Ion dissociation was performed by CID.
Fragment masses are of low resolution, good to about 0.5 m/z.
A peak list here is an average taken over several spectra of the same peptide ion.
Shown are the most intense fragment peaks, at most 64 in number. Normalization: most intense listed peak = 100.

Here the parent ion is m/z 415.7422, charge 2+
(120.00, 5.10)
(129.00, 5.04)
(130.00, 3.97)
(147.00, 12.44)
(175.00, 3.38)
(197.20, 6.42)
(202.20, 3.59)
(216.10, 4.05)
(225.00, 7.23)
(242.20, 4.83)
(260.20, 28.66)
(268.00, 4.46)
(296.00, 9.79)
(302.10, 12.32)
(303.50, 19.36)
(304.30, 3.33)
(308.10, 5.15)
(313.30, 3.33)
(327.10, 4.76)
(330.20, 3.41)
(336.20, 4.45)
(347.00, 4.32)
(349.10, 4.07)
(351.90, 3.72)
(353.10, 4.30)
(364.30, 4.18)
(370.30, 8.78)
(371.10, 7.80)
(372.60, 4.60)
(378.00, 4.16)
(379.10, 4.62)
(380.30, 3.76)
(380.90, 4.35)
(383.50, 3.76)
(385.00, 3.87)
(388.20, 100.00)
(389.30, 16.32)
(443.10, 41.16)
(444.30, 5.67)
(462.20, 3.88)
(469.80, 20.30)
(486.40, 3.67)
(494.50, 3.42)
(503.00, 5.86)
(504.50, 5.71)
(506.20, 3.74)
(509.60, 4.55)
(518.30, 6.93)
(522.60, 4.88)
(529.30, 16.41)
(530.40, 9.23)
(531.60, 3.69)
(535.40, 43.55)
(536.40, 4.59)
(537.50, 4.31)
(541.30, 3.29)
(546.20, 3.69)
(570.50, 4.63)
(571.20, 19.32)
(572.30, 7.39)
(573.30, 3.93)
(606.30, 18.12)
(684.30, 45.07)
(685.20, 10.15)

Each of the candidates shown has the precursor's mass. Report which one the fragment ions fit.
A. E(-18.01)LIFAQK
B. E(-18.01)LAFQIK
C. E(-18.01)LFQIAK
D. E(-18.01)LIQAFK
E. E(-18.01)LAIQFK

E(-18.01)LAFQIK, labeled B.

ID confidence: 0.98
Fragment assignments: y3+ at 388.20; b6+ at 684.30; y4+ at 535.40; b4+ at 443.10; y2+ at 260.20; y5++ at 303.50; b5+ at 571.20; y5+ at 606.30; y3+ 13C at 389.30; y1+ at 147.00; b6+ 13C at 685.20; b3+ at 296.00; b5+ 13C at 572.30; b2+ at 225.00; b4+ 13C at 444.30; F immonium at 120.00; y1-H2O+ at 129.00; y4+ 13C at 536.40